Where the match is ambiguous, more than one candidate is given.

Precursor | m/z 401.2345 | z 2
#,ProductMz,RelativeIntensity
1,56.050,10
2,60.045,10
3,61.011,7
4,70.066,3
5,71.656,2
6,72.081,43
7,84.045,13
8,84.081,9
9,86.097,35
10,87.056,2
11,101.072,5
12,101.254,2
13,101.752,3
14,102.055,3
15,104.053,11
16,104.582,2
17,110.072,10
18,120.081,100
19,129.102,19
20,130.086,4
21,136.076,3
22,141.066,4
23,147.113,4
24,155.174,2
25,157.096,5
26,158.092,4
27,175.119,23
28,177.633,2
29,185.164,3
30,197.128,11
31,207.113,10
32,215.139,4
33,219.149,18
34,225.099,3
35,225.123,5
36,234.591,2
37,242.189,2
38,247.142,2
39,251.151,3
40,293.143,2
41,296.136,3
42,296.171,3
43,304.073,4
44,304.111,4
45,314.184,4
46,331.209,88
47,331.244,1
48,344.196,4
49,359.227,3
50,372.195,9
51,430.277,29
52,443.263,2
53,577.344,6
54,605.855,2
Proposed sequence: [Gln->pyro-Glu]-QLFVGVR
Probability correct: 90%
Formula: C38H60N10O9 | Mass error: -0.0 ppm | Share of listed intensity explained: 76% | Bond coverage: 4 of 6 | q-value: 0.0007 | Observed mass: 800.454 Da | Order taken from the database: Q1-L2, G5-V6
Assignments: y1 (175.119) | y3 (331.209) | y4 (430.277) | y5 (577.344) | b2 (225.123) | b3 (372.195) | y1-NH3 (158.092) | y3-NH3 (314.184) | b2-H2O (207.113) | a1 (84.045) | a2 (197.128) | a3 (344.196) | internal-VG-CO (129.102) | internal-VG (157.096) | internal-FV-CO (219.149) | internal-FV (247.142) | imm. V (72.081) | imm. L/I (86.097) | imm. Q (101.072) | imm. F (120.081)

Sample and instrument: The sample originates from Maribacter sp. MAR_2009_72. Conditions of this sample: strain: MAR_2009_72 (DSM 29384); material: cells; medium: HaHa_100V with 0.3 g/L casamino acids; treatment: galactose; dose: 2 g/L; time: harvest at OD600 0.25. enzyme=trypsin. Acquisition details: instrument Q Exactive HF, fragmentation HCD.